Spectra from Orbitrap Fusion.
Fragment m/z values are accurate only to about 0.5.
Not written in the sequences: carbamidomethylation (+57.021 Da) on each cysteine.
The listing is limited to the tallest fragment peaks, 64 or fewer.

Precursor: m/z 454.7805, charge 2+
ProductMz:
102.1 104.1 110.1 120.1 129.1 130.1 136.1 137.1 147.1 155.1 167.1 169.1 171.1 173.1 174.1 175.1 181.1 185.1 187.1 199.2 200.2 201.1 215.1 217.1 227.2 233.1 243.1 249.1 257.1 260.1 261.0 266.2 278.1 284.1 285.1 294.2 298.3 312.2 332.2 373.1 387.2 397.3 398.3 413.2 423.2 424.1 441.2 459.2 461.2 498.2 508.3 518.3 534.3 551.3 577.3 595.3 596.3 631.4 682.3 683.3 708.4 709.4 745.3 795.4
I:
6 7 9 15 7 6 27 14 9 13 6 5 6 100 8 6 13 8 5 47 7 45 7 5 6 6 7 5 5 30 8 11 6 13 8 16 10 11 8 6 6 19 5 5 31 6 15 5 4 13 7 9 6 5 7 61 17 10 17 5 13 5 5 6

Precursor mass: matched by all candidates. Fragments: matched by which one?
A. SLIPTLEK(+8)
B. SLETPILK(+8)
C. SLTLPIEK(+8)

A, which is SLIPTLEK(+8). Count of matched b and y ions: 8 for A, 3 for B and 5 for C.

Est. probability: 0.98
Peaks accounted for: y1 at 155.1; y2 at 284.1; y3 at 397.3; y4 at 498.2; y5 at 595.3; y5^2 at 298.3; y6 at 708.4; b2 at 201.1; y2-H2O at 266.2; y5-H2O at 577.3; a2 at 173.1; y3 isotope at 398.3; y5 isotope at 596.3; y6 isotope at 709.4